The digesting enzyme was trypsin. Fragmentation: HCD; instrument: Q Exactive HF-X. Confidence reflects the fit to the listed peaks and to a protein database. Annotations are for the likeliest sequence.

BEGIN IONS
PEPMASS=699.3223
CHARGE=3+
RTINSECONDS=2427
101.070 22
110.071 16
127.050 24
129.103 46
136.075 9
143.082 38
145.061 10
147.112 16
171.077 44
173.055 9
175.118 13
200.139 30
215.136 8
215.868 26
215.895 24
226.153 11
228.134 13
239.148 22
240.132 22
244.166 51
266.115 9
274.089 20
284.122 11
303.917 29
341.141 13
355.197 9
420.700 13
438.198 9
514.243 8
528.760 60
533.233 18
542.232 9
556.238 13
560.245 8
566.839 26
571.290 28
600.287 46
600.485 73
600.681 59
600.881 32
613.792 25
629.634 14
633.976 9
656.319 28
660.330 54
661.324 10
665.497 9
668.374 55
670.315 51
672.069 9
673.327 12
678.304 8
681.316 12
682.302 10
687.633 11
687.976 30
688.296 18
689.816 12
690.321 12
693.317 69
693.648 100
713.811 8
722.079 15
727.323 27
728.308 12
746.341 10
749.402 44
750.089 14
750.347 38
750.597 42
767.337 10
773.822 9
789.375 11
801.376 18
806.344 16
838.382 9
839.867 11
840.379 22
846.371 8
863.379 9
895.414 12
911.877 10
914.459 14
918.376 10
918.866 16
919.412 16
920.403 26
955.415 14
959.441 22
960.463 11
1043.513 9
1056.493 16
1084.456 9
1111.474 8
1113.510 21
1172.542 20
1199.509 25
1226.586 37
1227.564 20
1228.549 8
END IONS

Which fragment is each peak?
  101.070 a_1
  110.071 immonium H
  129.103 y_1-H2O
  147.112 y_1
  226.153 y_2-H2O
  239.148 b_2-H2O
  240.132 b_2-NH3
  244.166 y_2
  355.197 y_3-H2O
  420.700 y_7²⁺
  533.233 y_4
  670.315 b_6
  693.317 prec-H2O³⁺
  693.648 prec-NH3³⁺
  713.811 y_12²⁺
  727.323 y_6
  767.337 b_7-NH3
  806.344 y_14²⁺
  863.379 y_15²⁺
  911.877 y_16-NH3²⁺
  918.376 b_16-NH3²⁺
  920.403 y_16²⁺
  955.415 y_8
  1084.456 y_9
  1199.509 y_10

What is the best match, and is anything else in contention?
1. QKNNGQNLDEDLGHC[Carbamidomethyl]EPK - almost certain

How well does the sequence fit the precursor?
Calculated m/z: 699.3202; error: +3.0 ppm.